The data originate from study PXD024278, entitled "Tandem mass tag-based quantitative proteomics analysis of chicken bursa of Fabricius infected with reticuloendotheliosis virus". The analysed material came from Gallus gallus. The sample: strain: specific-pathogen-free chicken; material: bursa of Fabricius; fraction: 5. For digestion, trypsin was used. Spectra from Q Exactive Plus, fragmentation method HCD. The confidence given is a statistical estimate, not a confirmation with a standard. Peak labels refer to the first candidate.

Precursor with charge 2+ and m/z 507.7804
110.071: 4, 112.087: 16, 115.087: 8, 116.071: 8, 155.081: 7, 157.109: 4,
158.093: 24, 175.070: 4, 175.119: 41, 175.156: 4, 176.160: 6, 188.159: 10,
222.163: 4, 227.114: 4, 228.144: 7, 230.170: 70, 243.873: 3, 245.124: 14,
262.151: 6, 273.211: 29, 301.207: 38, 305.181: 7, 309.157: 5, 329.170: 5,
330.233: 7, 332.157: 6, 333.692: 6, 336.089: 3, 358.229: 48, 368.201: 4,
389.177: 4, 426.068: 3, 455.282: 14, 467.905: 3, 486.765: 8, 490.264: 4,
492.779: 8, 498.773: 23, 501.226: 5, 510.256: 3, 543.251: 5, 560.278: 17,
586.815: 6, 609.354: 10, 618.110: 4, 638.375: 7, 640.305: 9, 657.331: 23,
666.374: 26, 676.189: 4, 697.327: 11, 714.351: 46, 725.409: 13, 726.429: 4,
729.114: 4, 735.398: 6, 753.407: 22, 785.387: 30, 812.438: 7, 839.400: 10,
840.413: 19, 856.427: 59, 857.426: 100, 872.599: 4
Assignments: tag ion (230.170); b2 (358.229); y8 (714.351); y1 (175.119); b1 (301.207); a1 (273.211); b6 (666.374); y1-NH3 (158.093); y7 (657.331); prec-H2O²⁺ (498.773); b7 (753.407); y6 (560.278); imm(R-NH3) (112.087); b3 (455.282); y2-NH3 (245.124); a7 (725.409); y8-NH3 (697.327); b5 (609.354); y7-NH3 (640.305); int(GP) (155.081); a2 (330.233); y3-NH3 (332.157); y2 (262.151); b7-H2O (735.398); y6-NH3 (543.251); y7²⁺ (329.170); int(GPPG) (309.157); int(SS) (175.070); y4-NH3 (389.177); y1-H2O (157.109)
Sequence: (+229.16)-AGPPGGSSR (high, 99%)
PTMs: a TMT 6/10/11-plex tag on the N-terminus; Formula: C39[13C]4H72N13[15N]O14; Calculated mass: 1013.5457 Da; Precursor mass error: +0.5 ppm; Source protein: Cleavage and polyadenylation specificity factor subunit 6 (CPSF6, Q5ZL34); Position in protein: 186-194; Organism: Gallus gallus; Measured neutral mass: 1013.546 Da; Stretches of unproven order: P4-G5